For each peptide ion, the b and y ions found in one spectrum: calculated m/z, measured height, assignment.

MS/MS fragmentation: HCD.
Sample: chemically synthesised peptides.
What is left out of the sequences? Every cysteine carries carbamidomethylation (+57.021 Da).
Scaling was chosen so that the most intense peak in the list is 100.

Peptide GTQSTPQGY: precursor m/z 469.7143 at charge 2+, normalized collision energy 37
159.076 11 b2
182.081 100 y1
239.103 42 y2
287.135 4 b3
367.161 8 y3
374.167 6 b4
464.214 29 y4
475.215 3 b5
565.262 2 y5

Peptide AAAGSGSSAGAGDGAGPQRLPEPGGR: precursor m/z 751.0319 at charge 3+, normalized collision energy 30
143.081 22 b2
175.119 7 y1
214.119 11 b3
271.140 9 b4
358.172 8 b5
386.215 27 y4
502.226 4 b7
582.318 7 y11^2
612.310 7 y6
646.347 84 y13^2
703.860 7 y14^2
732.371 48 y15^2
767.890 21 y16^2
796.400 100 y17^2
831.919 57 y18^2
875.435 55 y19^2
918.951 35 y20^2
947.462 67 y21^2
990.978 37 y22^2
1019.488 34 y23^2
1055.007 19 y24^2

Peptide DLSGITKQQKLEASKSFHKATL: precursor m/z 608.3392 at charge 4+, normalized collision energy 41
132.102 45 y1
229.118 90 b2
233.150 46 y2
316.150 15 b3
358.203 28 b7^2
367.208 16 b10^3
373.172 19 b4
422.232 100 b8^2
432.282 39 y4
569.341 40 y5
587.304 13 b6
609.828 12 y11^2
615.351 28 y16^3
715.398 18 b7
716.409 14 y6
794.446 15 y14^2
803.441 21 y7
931.536 24 y8
1218.648 13 y11

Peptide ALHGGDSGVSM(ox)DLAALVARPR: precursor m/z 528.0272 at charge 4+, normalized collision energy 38
175.119 17 y1
185.128 7 b2
272.172 14 y2
322.187 17 b3
356.235 7 y6^2
379.209 5 b4
391.753 24 y7^2
427.272 44 y8^2
428.273 7 y3
436.230 4 b5
483.814 62 y9^2
499.310 6 y4
541.327 100 y10^2
551.257 9 b6
598.378 6 y5
614.845 14 y11^2
638.289 4 b7
658.361 28 y12^2
695.311 52 b8
711.462 5 y6
782.500 5 y7
794.379 14 b9
853.537 7 y8

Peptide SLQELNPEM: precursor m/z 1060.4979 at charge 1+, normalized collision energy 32
150.058 2 y1
201.123 30 b2
279.101 8 y2
329.182 60 b3
376.154 93 y3
458.225 100 b4
490.197 21 y4
571.309 23 b5
685.352 7 b6
782.404 2 b7

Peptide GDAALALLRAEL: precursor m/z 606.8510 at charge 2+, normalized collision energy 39
132.102 5 y1
173.056 12 b2
244.093 76 b3
315.130 25 b4
332.182 1 y3
428.214 5 b5
488.283 20 y4
499.251 4 b6
541.304 1 b11^2
601.367 34 y5
612.335 2 b7
714.451 44 y6
725.419 1 b8
785.488 100 y7
881.520 5 b9
898.572 44 y8
952.557 1 b10
969.609 12 y9
1040.646 2 y10
1081.600 1 b11

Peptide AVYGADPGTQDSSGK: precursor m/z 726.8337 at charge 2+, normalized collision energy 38
147.113 9 y1
171.113 18 b2
204.134 9 y2
291.166 8 y3
378.198 17 y4
391.198 5 b4
438.707 16 y9^2
493.225 15 y5
621.284 10 y6
722.332 9 y7
779.353 14 y8
876.406 100 y9
960.442 3 b10
991.433 6 y10
1119.491 7 y12
1282.555 3 y13

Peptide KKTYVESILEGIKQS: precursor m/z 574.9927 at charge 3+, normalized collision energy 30
106.050 26 y1
129.102 100 b2^2
234.108 14 y2
257.197 5 b2
331.179 2 y6^2
358.245 2 b3
362.203 45 y3
375.213 4 b6^2
387.721 18 y7^2
418.729 19 b7^2
444.263 4 y8^2
475.271 31 b8^2
521.308 5 b4
531.813 18 b9^2
532.309 85 y5
596.335 12 b10^2
620.377 16 b5
624.845 9 b11^2
661.352 75 y6
681.387 7 b12^2
745.435 4 b13^2
749.419 13 b6
774.436 63 y7
836.451 35 b7
887.520 6 y8
949.535 46 b8
974.552 3 y9
1062.619 6 b9
1191.662 2 b10
1248.683 2 b11
1361.767 3 b12